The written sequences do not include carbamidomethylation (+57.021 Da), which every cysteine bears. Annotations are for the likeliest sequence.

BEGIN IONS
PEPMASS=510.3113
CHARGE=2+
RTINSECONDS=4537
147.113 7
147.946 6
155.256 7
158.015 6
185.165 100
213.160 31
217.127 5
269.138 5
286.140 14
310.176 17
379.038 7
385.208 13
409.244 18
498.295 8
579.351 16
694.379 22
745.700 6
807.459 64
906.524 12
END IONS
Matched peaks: 147.113 y1 +K; 310.176 y2 +Y; 409.244 y3 +V; 579.351 y5 +GI; 694.379 y6 +D; 807.459 y7 +I; 906.524 y8 +V; 213.160 b2 +IV; 498.295 b5 +IDG; 185.165 a2; 286.140 internal IDG; 385.208 internal VIDG
Suggested sequence: IVIDGIVYK
P(correct): 0.99
Also possible: nothing close
Mods: none
Mass error: +1.7 ppm
Explained intensity: 88%
Bonds covered: 8 of 8
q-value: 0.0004
From protein: Lupus La protein-like protein A (BV898_12956, A0A1W0WCC7)
Measured neutral mass: 1018.608 Da
Residues whose order the peaks leave open: none

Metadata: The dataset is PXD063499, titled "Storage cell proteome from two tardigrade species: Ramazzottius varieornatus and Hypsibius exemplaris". The study's record names Ramazzottius varieornatus and Hypsibius exemplaris. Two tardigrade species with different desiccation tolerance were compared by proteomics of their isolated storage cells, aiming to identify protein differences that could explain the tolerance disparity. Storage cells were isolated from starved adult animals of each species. Conditions of this sample: material: storage cells; treatment: starved 48 h. Proteolytic enzyme: trypsin. These are HCD spectra acquired on Orbitrap Exploris 480.